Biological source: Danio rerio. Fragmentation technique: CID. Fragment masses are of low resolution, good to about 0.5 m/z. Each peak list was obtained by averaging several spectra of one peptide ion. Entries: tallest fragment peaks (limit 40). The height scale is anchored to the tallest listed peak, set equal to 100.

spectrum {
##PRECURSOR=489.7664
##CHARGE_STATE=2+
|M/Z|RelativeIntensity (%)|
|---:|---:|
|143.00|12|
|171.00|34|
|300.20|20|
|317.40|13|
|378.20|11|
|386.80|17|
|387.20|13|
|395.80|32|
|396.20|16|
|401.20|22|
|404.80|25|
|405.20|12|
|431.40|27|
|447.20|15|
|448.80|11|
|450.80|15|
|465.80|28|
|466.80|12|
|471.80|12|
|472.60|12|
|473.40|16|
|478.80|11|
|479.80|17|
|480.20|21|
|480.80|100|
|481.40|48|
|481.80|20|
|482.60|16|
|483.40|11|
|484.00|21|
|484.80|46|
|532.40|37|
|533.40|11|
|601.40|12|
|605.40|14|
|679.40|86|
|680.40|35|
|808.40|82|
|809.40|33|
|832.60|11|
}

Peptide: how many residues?
Residue count: 9.

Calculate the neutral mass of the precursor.
977.518 Da, found by subtracting 1.00728 from the m/z and multiplying the difference by 2.

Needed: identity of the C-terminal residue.
Lysine, written K.

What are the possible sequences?
1. GLEFTNGLK (prob. 99%)

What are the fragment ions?
431.40 is y4, 532.40 is y5, 679.40 is y6, 808.40 is y7, 404.80 is y7^2+, 171.00 is b2, 300.20 is b3, 447.20 is b4, 480.80 is p-H2O^2+, 533.40 is y5 isotope, 680.40 is y6 isotope, 809.40 is y7 isotope